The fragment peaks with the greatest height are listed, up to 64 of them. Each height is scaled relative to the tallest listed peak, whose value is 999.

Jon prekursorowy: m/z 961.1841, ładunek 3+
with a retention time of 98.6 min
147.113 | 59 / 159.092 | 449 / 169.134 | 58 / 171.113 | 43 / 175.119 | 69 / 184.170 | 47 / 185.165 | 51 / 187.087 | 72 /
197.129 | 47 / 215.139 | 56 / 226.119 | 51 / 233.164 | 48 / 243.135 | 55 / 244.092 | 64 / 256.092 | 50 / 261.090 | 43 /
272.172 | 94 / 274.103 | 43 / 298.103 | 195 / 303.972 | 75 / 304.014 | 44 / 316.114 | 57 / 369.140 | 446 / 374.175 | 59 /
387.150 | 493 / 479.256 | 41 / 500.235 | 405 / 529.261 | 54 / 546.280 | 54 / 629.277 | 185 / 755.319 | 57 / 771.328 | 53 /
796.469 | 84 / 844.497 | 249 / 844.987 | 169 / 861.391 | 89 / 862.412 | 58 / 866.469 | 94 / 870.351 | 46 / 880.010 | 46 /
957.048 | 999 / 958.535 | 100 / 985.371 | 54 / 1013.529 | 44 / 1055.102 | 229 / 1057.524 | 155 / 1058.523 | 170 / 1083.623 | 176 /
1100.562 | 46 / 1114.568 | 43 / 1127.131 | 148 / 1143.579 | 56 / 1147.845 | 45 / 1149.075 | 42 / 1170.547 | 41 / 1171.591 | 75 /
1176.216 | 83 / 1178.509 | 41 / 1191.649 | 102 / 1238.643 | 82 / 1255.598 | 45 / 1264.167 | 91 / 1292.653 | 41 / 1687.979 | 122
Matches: {"(ac)-GESALESGPVPGAPAGGPVHAVTVVTLLEK": 0.90}
Intensity explained: 58%
From protein: Caveolae-associated protein 3 (CAVIN3, A4FV37)
Protein's organism: Bos taurus
Fragment matches: 147.113 y1 +K, 1687.979 y17, 844.497 y17²⁺, 880.010 y18²⁺ +A, 957.048 y20²⁺ +PG, 1055.102 y22²⁺ +PV, 1083.623 y23²⁺ +G, 1127.131 y24²⁺ +S, 1191.649 y25²⁺ +E, 316.114 b3 +(ac)-GES, 387.150 b4 +A, 500.235 b5 +L, 629.277 b6 +E, 298.103 b3-H2O, 369.140 b4-H2O, 755.319 b8-H2O, 169.134 internal PV-CO, 171.113 internal AV, 197.129 internal PV, 215.139 internal TL, 226.119 internal PGA, 243.135 internal LE, 256.092 internal ESG-H2O, 274.103 internal ESG

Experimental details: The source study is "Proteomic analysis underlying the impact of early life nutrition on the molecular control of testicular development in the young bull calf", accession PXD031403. The biological material was derived from Bos taurus. Conditions of this sample: material: testes parenchyma. The digesting enzyme was trypsin. Which instrument and fragmentation? Q Exactive and HCD.